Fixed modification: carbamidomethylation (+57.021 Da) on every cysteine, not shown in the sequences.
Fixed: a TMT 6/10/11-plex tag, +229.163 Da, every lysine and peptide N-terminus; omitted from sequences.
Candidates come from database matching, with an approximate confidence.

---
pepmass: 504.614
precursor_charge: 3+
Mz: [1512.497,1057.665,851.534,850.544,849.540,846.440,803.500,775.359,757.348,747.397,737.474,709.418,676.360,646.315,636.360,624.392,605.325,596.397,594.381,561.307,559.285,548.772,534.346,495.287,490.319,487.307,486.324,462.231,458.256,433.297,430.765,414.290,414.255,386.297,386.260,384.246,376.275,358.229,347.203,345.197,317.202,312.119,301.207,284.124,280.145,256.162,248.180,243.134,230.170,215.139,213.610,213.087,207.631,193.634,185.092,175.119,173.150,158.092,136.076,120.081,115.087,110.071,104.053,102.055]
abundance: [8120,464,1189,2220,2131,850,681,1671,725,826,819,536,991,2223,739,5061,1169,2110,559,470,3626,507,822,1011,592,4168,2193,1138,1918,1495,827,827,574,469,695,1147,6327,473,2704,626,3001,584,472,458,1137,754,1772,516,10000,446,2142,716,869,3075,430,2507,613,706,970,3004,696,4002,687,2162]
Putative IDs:
1) SPPLLESPDATR: 0.99
Chemical formula: C63[13C]4H111N16[15N]O22
Monoisotopic mass: 1510.8194 Da
Matched intensity: 38%
Cleavages seen: 9 of 11
Species: Homo sapiens
Observed mass: 1510.820 Da
Residues the ladder does not order: P3-L4, A10-T11
Assigned peaks:
| m/z | ion |
|---|---|
| 175.119 | y1 |
| 347.203 | y3 |
| 462.231 | y4 |
| 559.285 | y5 |
| 280.145 | y5++ |
| 646.315 | y6 |
| 775.359 | y7 |
| 317.202 | b1 |
| 414.255 | b2 |
| 624.392 | b4 |
| 737.474 | b5 |
| 158.092 | y1-NH3 |
| 757.348 | y7-H2O |
| 386.260 | a2 |
| 596.397 | a4 |
| 284.124 | internal PDA |
| 102.055 | immonium E |
| 230.170 | tag ion |

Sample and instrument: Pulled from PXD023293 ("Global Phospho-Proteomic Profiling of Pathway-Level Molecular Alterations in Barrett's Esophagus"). Taxonomy: Homo sapiens. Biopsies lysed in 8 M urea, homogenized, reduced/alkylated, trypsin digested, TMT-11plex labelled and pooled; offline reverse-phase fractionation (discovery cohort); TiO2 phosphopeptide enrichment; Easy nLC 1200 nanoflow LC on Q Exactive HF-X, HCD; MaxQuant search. The sample: material: esophageal biopsy; multiplexed: Barrett's esophagus, paired adjacent normal and non-Barrett's control biopsies. The digestion used trypsin. Mass spectrometer: Q Exactive HF-X. Peaks come from MaxQuant's processed lists, in which most multiply charged fragments are given as 1+.